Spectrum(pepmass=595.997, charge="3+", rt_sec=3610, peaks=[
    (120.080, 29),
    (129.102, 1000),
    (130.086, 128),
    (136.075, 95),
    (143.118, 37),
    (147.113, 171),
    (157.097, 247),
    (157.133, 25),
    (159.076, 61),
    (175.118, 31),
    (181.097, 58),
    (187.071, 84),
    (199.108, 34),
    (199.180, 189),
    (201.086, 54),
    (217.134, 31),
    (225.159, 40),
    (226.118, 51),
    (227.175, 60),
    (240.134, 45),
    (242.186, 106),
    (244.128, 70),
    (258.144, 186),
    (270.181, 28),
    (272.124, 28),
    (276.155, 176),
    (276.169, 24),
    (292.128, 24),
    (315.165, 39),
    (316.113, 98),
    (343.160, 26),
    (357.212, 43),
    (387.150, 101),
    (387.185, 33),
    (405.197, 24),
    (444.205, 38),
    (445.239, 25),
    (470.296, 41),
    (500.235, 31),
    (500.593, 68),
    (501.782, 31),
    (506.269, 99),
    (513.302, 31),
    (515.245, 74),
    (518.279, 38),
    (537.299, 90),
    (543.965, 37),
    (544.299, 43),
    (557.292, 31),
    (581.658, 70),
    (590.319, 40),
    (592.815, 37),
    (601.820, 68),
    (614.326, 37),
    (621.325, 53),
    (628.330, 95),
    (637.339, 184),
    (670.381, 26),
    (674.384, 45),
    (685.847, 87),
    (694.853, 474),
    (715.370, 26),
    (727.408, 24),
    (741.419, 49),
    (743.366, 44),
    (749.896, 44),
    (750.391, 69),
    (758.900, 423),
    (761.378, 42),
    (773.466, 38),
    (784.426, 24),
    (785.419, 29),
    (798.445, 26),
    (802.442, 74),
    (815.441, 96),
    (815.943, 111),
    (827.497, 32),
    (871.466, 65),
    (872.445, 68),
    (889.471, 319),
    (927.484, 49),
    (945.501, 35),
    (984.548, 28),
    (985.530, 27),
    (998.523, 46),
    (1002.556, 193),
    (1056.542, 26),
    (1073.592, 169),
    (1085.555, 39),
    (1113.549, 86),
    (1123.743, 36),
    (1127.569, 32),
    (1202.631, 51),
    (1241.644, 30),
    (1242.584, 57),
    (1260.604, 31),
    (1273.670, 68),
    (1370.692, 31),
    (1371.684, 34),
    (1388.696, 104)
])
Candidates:
1. (carb)-LLKDAEALSQRLEEK (confidence 99%)
Molecular formula: C76H132N22O27
Calculated monoisotopic mass: 1784.9632 Da
Bonds covered: 14 of 14
Source protein: Myosin-10 (MYH10, P35580)
Residues: 1397-1411
Neutral mass: 1784.969 Da
Stretches of unproven order: none
What each peak is: a1 (129.102), y1-17 (130.086), y1 (147.113), b1 (157.097), int DA-28 (159.076), int DA (187.071), int AE (201.086), a2 (242.186), int KD (244.128), y2-18 (258.144), b2 (270.181), int AEA (272.124), y2 (276.155), int KDA (315.165), int DAE (316.113), int LKD (357.212), int DAEA (387.150), y3-18 (387.185), y3 (405.197), int KDAE (444.205), y7^2 (445.239), y8^2 (501.782), y13^3 (506.269), b4 (513.302), y4 (518.279), y9^2 (537.299), y14^3 (543.965), y14^3 isotope (544.299), p-17^3 (590.319), y10-18^2 (592.815), y10^2 (601.820), y11-18^2 (628.330), y11^2 (637.339), y5 (674.384), y12-18^2 (685.847), y12^2 (694.853), y13-18^2 (749.896), y13-17^2 (750.391), y13^2 (758.900), y6-17 (785.419), y6 (802.442), y14^2 (815.441), y14^2 isotope (815.943), y7-18 (871.466), y7-17 (872.445), y7 (889.471), y8-17 (985.530), y8 (1002.556), y9 (1073.592), y10 (1202.631), y11 (1273.670), y12-18 (1370.692), y12-18 isotope (1371.684), y12 (1388.696)

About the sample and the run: The specimen is from Homo sapiens. Conditions of this sample: clinical group: histologically normal; time: fetal; material: heart; extract: basic reversed-phase peptide fractionation; method: basic reversed-phase fractionation, LTQ Orbitrap Elite; fraction: 02. Enzyme: trypsin. For these spectra the fragmentation method was HCD.